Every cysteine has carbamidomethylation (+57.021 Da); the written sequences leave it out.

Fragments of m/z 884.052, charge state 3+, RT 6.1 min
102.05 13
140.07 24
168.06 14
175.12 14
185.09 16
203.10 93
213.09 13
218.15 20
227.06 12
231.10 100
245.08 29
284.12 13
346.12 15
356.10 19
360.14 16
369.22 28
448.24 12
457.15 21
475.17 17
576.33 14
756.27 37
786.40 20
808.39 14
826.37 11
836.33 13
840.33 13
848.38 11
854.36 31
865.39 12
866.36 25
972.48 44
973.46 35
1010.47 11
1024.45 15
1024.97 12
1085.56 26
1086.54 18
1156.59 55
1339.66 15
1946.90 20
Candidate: TEEDETSEDANCLALSGHDKTEAK 0.90
Backbone bonds with an ion: 9 of 23 | Residues the ladder does not order: T1-E2, E5-L13, S16-D19, T21-E22, A23-K24
Matched peaks:
  218.15 y2
  448.24 y4
  576.33 y5
  972.48 y9
  1085.56 y10
  1156.59 y11
  231.10 b2
  360.14 b3
  475.17 b4
  213.09 b2-18
  457.15 b4-18
  203.10 a2
  227.06 ED-18 internal
  245.08 ED internal
  346.12 DET internal
  102.05 immonium E

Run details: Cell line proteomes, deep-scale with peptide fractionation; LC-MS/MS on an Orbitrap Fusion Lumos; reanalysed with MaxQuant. Enzyme: trypsin. The mass spectrometer used for acquisition was Orbitrap Fusion Lumos.